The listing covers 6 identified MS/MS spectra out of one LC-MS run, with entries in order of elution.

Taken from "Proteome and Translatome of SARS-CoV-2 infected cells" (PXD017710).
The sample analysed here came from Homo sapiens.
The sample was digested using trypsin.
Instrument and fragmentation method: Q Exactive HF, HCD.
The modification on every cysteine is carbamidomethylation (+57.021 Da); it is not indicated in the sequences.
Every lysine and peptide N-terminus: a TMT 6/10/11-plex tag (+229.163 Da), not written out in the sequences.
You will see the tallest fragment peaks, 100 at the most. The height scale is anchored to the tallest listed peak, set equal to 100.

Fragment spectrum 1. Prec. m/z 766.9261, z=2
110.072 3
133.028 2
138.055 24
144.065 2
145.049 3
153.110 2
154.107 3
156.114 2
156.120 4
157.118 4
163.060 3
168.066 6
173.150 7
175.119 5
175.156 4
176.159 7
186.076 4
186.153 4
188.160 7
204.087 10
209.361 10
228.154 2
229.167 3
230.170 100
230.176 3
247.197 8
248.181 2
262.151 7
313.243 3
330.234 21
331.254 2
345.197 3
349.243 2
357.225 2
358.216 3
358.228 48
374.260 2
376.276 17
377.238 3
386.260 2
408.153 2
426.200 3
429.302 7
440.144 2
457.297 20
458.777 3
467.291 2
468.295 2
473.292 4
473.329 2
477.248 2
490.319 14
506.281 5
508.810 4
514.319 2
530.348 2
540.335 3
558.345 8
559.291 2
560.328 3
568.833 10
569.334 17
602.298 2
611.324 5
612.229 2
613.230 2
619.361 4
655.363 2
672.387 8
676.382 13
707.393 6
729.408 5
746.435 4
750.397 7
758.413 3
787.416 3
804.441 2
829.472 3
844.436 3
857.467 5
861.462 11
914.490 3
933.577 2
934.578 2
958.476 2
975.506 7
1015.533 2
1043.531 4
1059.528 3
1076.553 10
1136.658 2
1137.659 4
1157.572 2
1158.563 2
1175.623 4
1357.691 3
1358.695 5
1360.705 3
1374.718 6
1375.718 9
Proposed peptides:
1. QVTNGQGENK (prob. 0.99)
Assignments:
  230.170 cleaved tag
  330.234 a1
  358.228 b1
  376.276 y1
  429.302 a2
  457.297 b2
  473.292 y2-NH3
  490.319 y2
  530.348 a3
  540.335 b3-H2O
  558.345 b3
  619.361 y3
  655.363 b4-NH3
  672.387 b4
  676.382 y4
  729.408 b5
  758.413 p-NH3++
  787.416 y5-NH3
  804.441 y5
  829.472 a6
  844.436 y6-NH3
  857.467 b6
  861.462 y6
  914.490 b7
  958.476 y7-NH3
  975.506 y7
  1015.533 a8
  1043.531 b8
  1059.528 y8-NH3
  1076.553 y8
  1157.572 b9
  1175.623 y9

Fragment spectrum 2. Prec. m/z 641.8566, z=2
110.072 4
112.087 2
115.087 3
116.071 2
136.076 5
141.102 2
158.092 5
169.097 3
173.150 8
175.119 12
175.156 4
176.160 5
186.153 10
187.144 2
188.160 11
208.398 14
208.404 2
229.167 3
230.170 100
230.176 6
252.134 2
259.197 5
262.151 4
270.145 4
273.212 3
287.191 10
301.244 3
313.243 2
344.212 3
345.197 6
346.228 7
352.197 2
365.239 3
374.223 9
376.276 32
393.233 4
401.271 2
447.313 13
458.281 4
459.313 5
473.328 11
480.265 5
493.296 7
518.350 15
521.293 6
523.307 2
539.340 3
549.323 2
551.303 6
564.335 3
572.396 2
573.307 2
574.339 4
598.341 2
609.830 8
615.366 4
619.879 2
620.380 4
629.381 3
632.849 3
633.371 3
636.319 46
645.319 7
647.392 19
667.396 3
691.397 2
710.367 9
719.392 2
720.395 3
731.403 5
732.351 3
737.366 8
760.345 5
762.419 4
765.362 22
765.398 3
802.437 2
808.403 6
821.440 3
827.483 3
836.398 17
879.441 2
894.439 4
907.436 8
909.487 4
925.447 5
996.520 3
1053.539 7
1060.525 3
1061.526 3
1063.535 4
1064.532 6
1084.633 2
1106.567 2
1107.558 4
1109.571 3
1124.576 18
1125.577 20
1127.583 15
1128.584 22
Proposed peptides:
1. GSFDEAAK (prob. 0.99)
Assignments:
  230.170 cleaved tag
  259.197 a1
  287.191 b1
  346.228 a2
  374.223 b2
  376.276 y1
  447.313 y2
  493.296 a3
  518.350 y3
  521.293 b3
  629.381 y4-H2O
  632.849 p-H2O++
  636.319 b4
  647.392 y4
  737.366 a5
  762.419 y5
  765.362 b5
  808.403 a6
  836.398 b6
  879.441 a7
  907.436 b7
  909.487 y6
  996.520 y7

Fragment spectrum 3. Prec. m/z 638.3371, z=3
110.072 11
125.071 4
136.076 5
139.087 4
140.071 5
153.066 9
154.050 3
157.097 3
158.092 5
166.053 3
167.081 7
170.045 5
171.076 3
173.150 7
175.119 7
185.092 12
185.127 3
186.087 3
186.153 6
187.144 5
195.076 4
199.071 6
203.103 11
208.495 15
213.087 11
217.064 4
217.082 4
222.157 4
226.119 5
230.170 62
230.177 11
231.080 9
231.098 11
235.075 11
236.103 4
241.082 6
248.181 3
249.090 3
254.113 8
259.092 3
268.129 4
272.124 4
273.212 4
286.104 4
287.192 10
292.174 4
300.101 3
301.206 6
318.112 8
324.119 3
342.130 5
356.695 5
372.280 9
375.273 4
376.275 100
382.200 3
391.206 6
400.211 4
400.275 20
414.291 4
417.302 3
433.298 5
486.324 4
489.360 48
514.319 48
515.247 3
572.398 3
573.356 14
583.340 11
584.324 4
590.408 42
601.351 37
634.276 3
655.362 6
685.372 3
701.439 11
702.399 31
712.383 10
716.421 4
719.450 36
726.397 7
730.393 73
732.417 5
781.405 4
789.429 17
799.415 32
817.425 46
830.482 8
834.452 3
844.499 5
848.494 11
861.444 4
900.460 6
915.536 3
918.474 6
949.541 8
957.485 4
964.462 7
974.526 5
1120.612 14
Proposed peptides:
1. GLNSESM(+15.99)TEETLK (prob. 0.99)
Assignments:
  199.071 int. SE-H2O
  203.103 int. TE-CO
  213.087 int. TE-H2O
  217.064 int. SM(+15.99)-H2O
  217.082 int. SE
  230.170 cleaved tag
  231.080 int. M(+15.99)T-H2O
  231.098 int. TE
  235.075 int. SM(+15.99)
  241.082 int. EE-H2O
  249.090 int. M(+15.99)T
  259.092 int. EE
  287.192 b1
  372.280 a2
  376.275 y1
  400.275 b2
  486.324 a3
  489.360 y2
  514.319 b3
  572.398 y3-H2O
  573.356 a4
  583.340 b4-H2O
  584.324 b4-NH3
  590.408 y3
  601.351 b4
  701.439 y4-H2O
  702.399 a5
  712.383 b5-H2O
  719.450 y4
  730.393 b5
  789.429 a6
  799.415 b6-H2O
  817.425 b6
  830.482 y5-H2O
  848.494 y5
  900.460 b7-CH4SO
  949.541 y6
  964.462 b7
Further peaks fit a co-eluting peptide: ALTSELANAR (2+, m/z 637.87): y1 175.119, b2 414.291, b6 844.499, y8 861.444, b7 915.536, y9 974.526

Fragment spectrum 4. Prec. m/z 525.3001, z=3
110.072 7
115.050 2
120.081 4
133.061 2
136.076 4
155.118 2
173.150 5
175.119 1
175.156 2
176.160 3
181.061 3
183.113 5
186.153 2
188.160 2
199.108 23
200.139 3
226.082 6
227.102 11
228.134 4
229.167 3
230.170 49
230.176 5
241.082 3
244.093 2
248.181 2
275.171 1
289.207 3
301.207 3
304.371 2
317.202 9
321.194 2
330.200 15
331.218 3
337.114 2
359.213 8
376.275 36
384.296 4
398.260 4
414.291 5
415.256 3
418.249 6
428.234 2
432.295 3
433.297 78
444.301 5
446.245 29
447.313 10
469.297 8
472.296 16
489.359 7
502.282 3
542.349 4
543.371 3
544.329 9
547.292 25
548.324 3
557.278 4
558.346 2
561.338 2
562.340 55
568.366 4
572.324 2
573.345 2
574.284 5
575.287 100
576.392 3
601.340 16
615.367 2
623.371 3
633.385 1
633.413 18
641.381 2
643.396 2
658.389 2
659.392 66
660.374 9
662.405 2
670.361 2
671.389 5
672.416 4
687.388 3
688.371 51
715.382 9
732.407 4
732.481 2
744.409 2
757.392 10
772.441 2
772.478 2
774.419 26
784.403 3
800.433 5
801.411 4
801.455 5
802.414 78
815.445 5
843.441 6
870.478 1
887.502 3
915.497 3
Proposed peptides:
1. SEELNLPEGK (prob. 0.99)
Assignments:
  199.108 int. PE-CO
  200.139 int. LN-CO
  227.102 int. PE
  228.134 int. LN
  230.170 cleaved tag
  289.207 a1
  317.202 b1
  321.194 y4-H2O++
  330.200 y4++
  376.275 y1
  418.249 a2
  428.234 b2-H2O
  433.297 y2
  446.245 b2
  544.329 y3-H2O
  547.292 a3
  557.278 b3-H2O
  562.340 y3
  575.287 b3
  641.381 y4-H2O
  659.392 y4
  660.374 a4
  670.361 b4-H2O
  688.371 b4
  772.478 y5
  774.419 a5
  784.403 b5-H2O
  802.414 b5
  887.502 a6
  915.497 b6
Further peaks fit a co-eluting peptide: SANIEAVDVAK (3+, m/z 525.64): y2 447.313, b3 502.282, b4 615.367, b5 744.409, b6 815.445

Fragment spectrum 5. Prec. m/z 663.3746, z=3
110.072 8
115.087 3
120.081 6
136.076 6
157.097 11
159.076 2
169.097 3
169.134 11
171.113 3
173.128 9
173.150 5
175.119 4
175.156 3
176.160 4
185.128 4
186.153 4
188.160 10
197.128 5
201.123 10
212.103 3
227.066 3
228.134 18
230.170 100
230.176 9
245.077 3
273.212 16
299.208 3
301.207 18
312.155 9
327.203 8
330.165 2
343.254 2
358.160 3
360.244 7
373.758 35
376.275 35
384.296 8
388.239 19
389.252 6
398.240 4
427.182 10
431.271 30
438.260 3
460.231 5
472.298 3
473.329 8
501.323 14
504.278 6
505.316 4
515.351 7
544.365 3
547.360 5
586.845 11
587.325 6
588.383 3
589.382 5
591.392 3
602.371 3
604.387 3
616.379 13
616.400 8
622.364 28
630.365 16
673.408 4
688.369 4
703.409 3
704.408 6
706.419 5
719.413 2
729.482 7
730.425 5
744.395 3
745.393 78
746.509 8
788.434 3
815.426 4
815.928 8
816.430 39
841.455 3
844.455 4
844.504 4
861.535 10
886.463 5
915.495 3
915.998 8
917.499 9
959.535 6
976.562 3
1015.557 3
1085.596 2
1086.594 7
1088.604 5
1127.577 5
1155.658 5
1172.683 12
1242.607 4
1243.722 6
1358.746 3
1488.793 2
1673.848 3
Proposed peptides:
1. ASLEDAPVDDLTRK (prob. 0.99)
Assignments:
  169.097 int. AP
  169.134 int. PV-CO
  173.128 int. SL-CO
  197.128 int. PV
  201.123 int. SL
  227.066 int. ED-H2O
  230.170 cleaved tag
  245.077 int. ED
  273.212 a1
  301.207 b1
  312.155 int. PVD
  330.165 int. SLE
  358.160 int. LED
  360.244 a2
  373.758 y4++
  376.275 y1
  388.239 b2
  427.182 int. PVDD
  431.271 y5++
  473.329 a3
  501.323 b3
  515.351 y2-NH3
  586.845 y8++
  602.371 a4
  616.400 y3-NH3
  622.364 y9++
  630.365 b4
  729.482 y4-NH3
  744.395 y11++
  745.393 b5
  746.509 y4
  788.434 a6
  816.430 b6
  844.455 y13++
  844.504 y5-NH3
  861.535 y5
  959.535 y6-NH3
  976.562 y6
  1127.577 b9
  1155.658 y8-NH3
  1172.683 y8
  1242.607 b10
  1243.722 y9
  1358.746 y10
Further peaks fit a co-eluting peptide: LEDTYFDRDVEK (3+, m/z 663.35): b2 472.298, y2 505.316, b3 587.325, y3 604.387, b4 688.369, y4 719.413

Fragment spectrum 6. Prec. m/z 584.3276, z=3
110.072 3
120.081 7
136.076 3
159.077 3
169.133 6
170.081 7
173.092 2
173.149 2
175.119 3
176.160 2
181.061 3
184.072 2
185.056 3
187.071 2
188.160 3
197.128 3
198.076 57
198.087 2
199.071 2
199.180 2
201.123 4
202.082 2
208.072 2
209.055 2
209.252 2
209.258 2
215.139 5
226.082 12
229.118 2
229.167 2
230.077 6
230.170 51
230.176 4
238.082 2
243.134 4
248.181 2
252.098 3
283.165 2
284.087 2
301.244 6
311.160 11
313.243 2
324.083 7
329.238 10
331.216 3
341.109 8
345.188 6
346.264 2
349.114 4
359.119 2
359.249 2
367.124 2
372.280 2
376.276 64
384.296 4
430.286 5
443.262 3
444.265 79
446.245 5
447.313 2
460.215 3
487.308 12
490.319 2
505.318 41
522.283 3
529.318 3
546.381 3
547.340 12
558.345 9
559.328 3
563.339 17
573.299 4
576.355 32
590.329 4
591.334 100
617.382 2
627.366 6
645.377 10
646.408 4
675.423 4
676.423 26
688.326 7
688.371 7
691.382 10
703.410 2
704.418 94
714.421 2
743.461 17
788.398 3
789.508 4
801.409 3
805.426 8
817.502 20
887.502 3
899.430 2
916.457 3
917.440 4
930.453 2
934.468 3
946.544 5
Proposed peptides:
1. VDFLIENDAEK (prob. 0.99)
Assignments:
  120.081 immonium F
  159.077 int. DA-CO
  187.071 int. DA
  202.082 int. ND-CO
  215.139 int. IE-CO
  230.077 int. ND
  230.170 cleaved tag
  243.134 int. IE
  301.244 a1
  329.238 b1
  341.109 int. END-H2O
  359.119 int. END
  359.249 y1-NH3
  376.276 y1
  444.265 b2
  487.308 y2-H2O
  505.318 y2
  558.345 y3-H2O
  559.328 y3-NH3
  563.339 a3
  576.355 y3
  591.334 b3
  676.423 a4
  691.382 y4
  704.418 b4
  788.398 y5-NH3
  789.508 a5
  805.426 y5
  817.502 b5
  916.457 y6-H2O
  917.440 y6-NH3
  934.468 y6
  946.544 b6